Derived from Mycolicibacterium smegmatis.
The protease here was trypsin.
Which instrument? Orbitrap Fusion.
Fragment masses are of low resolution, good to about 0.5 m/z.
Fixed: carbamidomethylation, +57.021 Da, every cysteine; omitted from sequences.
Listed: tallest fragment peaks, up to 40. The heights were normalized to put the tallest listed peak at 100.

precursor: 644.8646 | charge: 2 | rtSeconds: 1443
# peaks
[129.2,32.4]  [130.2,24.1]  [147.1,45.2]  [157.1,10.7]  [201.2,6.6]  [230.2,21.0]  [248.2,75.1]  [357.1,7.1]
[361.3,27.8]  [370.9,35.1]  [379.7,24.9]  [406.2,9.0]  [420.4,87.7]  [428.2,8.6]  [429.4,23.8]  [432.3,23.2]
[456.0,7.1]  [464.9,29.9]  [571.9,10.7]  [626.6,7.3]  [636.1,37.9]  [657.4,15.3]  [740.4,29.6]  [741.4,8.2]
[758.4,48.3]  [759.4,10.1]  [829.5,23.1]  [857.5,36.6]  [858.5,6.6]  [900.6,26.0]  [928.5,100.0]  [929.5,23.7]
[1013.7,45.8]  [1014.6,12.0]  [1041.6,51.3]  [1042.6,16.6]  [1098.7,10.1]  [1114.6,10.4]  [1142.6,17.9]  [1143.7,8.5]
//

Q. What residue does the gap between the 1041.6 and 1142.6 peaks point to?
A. gap=101.0; residue=threonine (T); residue mass=101.0

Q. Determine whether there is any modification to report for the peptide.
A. Nope.

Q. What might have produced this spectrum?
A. RAAETGATVALTK
Est. probability: 0.99
Also possible: none

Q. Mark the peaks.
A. {"129.2": "a1 or y1-18", "147.1": "y1", "230.2": "y2-18", "248.2": "y2", "361.3": "y3", "379.7": "b8^2", "428.2": "b4", "429.4": "b9^2", "432.3": "y4", "456.0": "b10-18^2", "464.9": "b10^2", "571.9": "b12^2", "636.1": "prec-18^2", "657.4": "b7", "740.4": "b8-18", "758.4": "b8", "759.4": "b8 13C", "829.5": "a9", "857.5": "b9", "858.5": "b9 13C", "900.6": "a10", "928.5": "b10", "929.5": "b10 13C", "1041.6": "b11", "1042.6": "b11 13C", "1114.6": "y12-18 or a12", "1142.6": "b12", "1143.7": "b12 13C"}

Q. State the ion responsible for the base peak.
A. The ion at m/z 928.5 is b10, corresponding to the first 10 residues (RAAETGATVA), charge 1+.

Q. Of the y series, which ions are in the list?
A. y1, y2, y3 and y4.

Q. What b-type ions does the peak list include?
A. b4, b7, b8, b9, b10, b11 and b12.

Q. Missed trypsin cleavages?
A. 1 in total, after R1.